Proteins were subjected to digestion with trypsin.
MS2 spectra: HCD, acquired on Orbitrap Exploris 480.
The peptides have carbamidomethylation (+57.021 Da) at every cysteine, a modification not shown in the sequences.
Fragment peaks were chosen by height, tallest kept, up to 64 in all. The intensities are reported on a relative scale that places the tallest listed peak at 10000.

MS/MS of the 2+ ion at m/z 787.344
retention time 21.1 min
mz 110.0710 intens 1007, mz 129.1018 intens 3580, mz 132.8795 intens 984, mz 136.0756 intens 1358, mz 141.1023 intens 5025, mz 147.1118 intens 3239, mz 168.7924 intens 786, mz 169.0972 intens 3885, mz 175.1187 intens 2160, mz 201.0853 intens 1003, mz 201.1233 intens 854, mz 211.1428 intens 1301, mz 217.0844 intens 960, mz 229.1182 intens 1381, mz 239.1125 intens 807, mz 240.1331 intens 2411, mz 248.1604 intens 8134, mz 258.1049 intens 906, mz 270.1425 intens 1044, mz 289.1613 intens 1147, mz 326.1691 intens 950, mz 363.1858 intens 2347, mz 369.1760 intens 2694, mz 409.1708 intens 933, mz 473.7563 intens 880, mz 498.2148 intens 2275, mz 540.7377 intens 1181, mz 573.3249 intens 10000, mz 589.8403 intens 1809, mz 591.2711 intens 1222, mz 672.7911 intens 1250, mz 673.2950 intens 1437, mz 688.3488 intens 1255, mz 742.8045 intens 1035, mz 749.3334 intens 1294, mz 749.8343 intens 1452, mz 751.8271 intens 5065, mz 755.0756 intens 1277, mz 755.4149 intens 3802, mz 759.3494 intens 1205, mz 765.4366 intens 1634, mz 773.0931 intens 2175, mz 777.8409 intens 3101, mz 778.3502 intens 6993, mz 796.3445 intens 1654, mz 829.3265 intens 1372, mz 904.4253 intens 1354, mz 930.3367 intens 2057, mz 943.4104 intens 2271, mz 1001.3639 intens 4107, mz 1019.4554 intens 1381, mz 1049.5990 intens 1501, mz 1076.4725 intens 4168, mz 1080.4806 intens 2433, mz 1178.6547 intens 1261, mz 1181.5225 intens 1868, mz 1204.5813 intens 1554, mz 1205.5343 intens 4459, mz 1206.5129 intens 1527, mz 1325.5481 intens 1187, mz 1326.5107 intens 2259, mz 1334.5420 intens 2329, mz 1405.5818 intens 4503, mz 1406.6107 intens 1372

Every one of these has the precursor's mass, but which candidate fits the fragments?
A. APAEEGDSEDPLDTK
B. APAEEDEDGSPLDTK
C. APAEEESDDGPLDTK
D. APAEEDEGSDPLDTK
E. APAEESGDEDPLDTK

Answer: A
Matched b and y ions: 18 for A, 15 for B, 16 for C, 16 for D and 16 for E.

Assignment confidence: probable
Ion assignments:
| m/z | ion |
|---|---|
| 129.1018 | y_1-H2O |
| 141.1023 | a_2 |
| 147.1118 | y_1 |
| 169.0972 | b_2 |
| 201.0853 | internal-AE |
| 211.1428 | internal-PL |
| 240.1331 | b_3 |
| 248.1604 | y_2 |
| 326.1691 | internal-DPL |
| 363.1858 | y_3 |
| 369.1760 | b_4 |
| 498.2148 | b_5 |
| 573.3249 | y_5 |
| 688.3488 | y_6 |
| 751.8271 | y_14++ |
| 778.3502 | precursor-H2O++ |
| 904.4253 | y_8 |
| 1001.3639 | b_10 |
| 1019.4554 | y_9 |
| 1076.4725 | y_10 |
| 1205.5343 | y_11 |
| 1326.5107 | b_13 |
| 1334.5420 | y_12 |
| 1405.5818 | y_13 |
Likely interfering peptide: EVYTHFTCATDTK (2+), giving b_2 229.1182, y_7 796.3445, y_8 943.4104, y_9 1080.4806, y_10 1181.5225, b_11 1325.5481